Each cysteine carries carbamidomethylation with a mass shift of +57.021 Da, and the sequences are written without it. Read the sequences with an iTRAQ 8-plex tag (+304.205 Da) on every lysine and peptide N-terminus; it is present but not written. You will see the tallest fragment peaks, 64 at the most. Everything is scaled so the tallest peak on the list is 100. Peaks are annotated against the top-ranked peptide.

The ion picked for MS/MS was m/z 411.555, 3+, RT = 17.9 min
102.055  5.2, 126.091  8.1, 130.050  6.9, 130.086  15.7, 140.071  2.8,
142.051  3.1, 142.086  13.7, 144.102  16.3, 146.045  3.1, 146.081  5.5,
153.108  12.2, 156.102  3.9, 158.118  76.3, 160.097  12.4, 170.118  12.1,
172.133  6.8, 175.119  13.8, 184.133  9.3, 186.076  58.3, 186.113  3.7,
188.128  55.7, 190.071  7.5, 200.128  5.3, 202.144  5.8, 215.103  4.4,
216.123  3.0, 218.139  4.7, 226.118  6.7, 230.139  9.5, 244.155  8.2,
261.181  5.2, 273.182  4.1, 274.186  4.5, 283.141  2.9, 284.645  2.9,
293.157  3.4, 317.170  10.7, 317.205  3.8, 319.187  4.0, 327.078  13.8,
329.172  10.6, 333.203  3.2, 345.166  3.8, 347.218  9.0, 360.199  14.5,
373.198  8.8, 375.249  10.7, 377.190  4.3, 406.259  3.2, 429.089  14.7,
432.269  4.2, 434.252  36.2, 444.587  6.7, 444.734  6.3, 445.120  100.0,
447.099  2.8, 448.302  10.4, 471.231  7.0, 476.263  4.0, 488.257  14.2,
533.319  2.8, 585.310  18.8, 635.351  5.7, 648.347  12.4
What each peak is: 175.119: y1 +R, 360.199: y3 +GQ, 488.257: y4 +Q, 585.310: y5 +P, 293.157: y5 2+, 434.252: b1 +E, 533.319: b2 +V, 648.347: b3 +D, 471.231: y4-NH3, 284.645: y5-NH3 2+, 406.259: a1, 102.055: imm E
Rank 1: EVDPQGQR
Confidence: secure
Modified residues: only the fixed ones
Intensity explained: 17%
Backbone bonds with an ion: 6 of 7
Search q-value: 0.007
Source protein: Dynamin-1 (Dnm1, P21575)
Protein positions: 192-199
Measured neutral mass: 1231.643 Da

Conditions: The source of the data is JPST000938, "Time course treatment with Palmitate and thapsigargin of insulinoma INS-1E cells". Taxonomy: Rattus rattus. Conditions of this sample: material: INS-1E insulinoma cells; strain: INS-1E. The sample was digested using trypsin. The measurements used LTQ Orbitrap Velos as the mass spectrometer and HCD for fragmentation.